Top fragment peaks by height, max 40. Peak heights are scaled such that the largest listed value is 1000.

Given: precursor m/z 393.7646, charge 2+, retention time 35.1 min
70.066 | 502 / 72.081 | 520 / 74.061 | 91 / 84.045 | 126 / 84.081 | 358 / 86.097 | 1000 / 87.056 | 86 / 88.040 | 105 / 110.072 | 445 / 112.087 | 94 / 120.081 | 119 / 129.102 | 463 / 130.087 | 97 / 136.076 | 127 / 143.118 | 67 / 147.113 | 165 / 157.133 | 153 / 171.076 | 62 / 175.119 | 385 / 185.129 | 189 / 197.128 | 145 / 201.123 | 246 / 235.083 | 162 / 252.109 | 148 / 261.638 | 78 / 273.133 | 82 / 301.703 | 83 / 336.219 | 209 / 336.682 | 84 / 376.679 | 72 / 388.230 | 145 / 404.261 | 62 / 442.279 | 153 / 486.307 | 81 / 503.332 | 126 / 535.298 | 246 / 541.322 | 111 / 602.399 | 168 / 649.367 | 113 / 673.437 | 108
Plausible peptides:
- IAVVTKR (99%)
Modified residues: none | Calculated mass: 785.5123 Da | Bonds covered: 5 of 6 | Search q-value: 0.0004 | Source protein: Breakpoint cluster region protein (BCR, P11274) | Protein positions: 1056-1062 | Protein's organism: Homo sapiens | Order not fixed by the main ion series: T5-K6
Peak labels: 72.08 V immonium | 74.06 T immonium | 84.08 K-NH3 immonium | 86.10 L/I immonium | 112.09 R-NH3 immonium | 157.13 a2 | 175.12 y1 | 185.13 b2 | 301.70 y5++ | 404.26 y3 | 486.31 y4-NH3 | 503.33 y4 | 602.40 y5 | 673.44 y6

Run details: The specimen is from Homo sapiens. Conditions of this sample: material: anti-Flag immunoprecipitate from whole-cell lysate; extract: Flag affinity pull-down, SDS-PAGE gel bands. Proteins were cut into peptides with trypsin. Instrument: Q Exactive HF (fragmentation by HCD).